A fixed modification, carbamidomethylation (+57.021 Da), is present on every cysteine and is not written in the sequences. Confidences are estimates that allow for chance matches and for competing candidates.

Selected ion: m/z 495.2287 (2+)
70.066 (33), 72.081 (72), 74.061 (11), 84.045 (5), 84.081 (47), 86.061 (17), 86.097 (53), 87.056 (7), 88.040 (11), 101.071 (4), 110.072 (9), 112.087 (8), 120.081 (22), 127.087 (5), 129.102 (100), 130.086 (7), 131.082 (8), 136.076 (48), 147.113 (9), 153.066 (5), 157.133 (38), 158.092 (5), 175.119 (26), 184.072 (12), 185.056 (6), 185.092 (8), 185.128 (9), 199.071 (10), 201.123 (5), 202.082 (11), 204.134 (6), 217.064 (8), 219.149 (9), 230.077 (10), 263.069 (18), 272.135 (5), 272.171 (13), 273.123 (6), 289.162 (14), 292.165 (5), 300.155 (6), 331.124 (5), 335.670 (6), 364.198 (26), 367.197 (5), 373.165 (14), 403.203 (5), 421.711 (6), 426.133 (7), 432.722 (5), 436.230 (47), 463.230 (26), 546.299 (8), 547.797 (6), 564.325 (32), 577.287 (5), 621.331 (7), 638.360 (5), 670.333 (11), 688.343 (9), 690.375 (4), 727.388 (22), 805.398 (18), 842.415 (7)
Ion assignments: [(175.119, "y1 +R"), (289.162, "y2 +N"), (436.230, "y3 +F"), (564.325, "y4 +K"), (727.388, "y5 +Y"), (364.198, "y5++"), (842.415, "y6 +D"), (421.711, "y6++"), (263.069, "b2 +M(ox)D"), (426.133, "b3 +Y"), (158.092, "y1-NH3"), (272.135, "y2-NH3"), (199.071, "b2-CH4SO"), (463.230, "p-CH4SO++"), (84.081, "immonium K-NH3"), (87.056, "immonium N"), (88.040, "immonium D"), (112.087, "immonium R-NH3"), (120.081, "immonium F"), (136.076, "immonium Y")]
Proposed sequence: M(ox)DYKFNR
How sure: 99%
Monoisotopic mass: 988.4437 Da
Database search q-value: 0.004
Organism: Acetivibrio thermocellus
Termini: one end was not made by the enzyme
Residues the ladder does not order: none

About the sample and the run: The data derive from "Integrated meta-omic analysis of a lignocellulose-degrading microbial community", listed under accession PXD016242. Experimental condition: organism: SEM1b microbial consortium (Ruminiclostridium thermocellum, Coprothermobacter proteolyticus, Methanothermobacter thermautotrophicus and others); material: cells from culture; medium: spruce cellulose medium; time: 23 h. The digesting enzyme was trypsin. Instrument: Q Exactive; fragmentation: HCD.